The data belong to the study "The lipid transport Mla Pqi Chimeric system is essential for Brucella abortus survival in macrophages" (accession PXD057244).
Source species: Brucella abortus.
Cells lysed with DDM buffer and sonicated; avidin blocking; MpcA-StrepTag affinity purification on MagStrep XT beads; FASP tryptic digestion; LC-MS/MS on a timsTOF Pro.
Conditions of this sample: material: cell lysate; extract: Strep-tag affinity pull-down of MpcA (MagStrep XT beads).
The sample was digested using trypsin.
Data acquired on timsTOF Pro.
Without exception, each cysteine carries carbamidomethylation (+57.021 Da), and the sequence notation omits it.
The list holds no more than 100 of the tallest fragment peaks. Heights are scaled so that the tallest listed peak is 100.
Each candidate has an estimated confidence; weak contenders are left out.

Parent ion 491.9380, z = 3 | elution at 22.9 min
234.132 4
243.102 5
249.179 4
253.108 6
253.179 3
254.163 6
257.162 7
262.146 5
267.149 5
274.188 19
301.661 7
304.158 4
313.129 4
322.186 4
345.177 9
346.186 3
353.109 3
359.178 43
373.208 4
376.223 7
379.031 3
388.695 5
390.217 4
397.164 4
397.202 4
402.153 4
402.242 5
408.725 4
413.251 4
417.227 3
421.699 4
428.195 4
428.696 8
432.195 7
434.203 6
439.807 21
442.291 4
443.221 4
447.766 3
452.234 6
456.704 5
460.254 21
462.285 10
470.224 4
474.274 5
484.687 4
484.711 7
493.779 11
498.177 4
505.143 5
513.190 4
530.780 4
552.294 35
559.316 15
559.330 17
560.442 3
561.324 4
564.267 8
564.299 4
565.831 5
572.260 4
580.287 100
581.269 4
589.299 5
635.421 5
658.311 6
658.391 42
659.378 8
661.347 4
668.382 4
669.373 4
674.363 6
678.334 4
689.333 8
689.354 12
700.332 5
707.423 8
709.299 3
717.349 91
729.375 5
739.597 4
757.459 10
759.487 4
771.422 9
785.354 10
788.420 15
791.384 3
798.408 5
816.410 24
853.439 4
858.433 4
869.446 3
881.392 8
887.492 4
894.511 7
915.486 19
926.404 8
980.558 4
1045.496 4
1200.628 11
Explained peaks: 274.188 y2 | 460.254 y4 | 559.316 y5 | 658.391 y6 | 757.459 y7 | 894.511 y8 | 447.766 y8(2+) | 254.163 b2 | 417.227 b3 | 580.287 b4 | 717.349 b5 | 359.178 b5(2+) | 816.410 b6 | 915.486 b7 | 1200.628 b10 | 257.162 y2-NH3 | 443.221 y4-NH3 | 700.332 b5-NH3 | 798.408 b6-H2O | 552.294 a4 | 689.354 a5 | 788.420 a6 | 887.492 a7
Candidate: RPYYHVVVADVR - 0.99
Formula: C68H104N20O17; Backbone bonds with an ion: 8 of 11; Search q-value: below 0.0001; Species: Brucella abortus; Residues the ladder does not order: R1-P2, A9-D10, V11-R12